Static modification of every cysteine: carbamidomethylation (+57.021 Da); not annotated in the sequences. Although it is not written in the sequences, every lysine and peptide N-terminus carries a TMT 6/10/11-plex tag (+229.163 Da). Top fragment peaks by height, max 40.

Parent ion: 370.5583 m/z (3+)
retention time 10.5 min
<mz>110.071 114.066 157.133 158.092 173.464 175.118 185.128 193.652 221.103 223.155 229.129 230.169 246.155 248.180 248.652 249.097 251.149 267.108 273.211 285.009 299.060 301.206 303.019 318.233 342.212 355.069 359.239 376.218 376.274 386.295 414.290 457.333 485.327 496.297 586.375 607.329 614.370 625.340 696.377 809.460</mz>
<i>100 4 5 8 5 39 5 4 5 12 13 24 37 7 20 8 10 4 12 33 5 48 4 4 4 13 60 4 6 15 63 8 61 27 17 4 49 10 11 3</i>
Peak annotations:
ion	m/z
y1	175.118
y2	246.155
y3	359.239
y4	496.297
y4 2+	248.652
y5	625.340
y6	696.377
y7	809.460
b1	301.206
b2	414.290
b3	485.327
b4	614.370
b5 2+	376.218
y1-NH3	158.092
y2-NH3	229.129
y3-NH3	342.212
y5-H2O	607.329
a1	273.211
a2	386.295
a3	457.333
a4	586.375
internal IA-CO	157.133
internal IA	185.128
internal HI-CO	223.155
internal EH-H2O	249.097
internal HI	251.149
internal EH	267.108
imm. H	110.071
cleaved tag	230.169
Assignment: AIAEHIAR (almost certain, 99%)
Theoretical neutral mass: 1108.6556 Da
Error: -2.3 ppm
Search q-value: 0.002
Measured neutral mass: 1108.653 Da
Termini: one end was not made by the enzyme
Order not fixed by the main ion series: none

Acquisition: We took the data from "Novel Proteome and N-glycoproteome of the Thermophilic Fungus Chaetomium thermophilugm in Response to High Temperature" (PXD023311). Sample organism: Thermochaetoides thermophila. Sample details: strain: CGMCC 3.17990; material: mycelium; medium: CCM medium; time: 3 days growth; temperature: 30, 50 and 55 °C mixed in one TMT set; fraction: 6. Cleavage enzyme: trypsin. The mass spectrometer used was Q Exactive Plus, with HCD as the fragmentation method.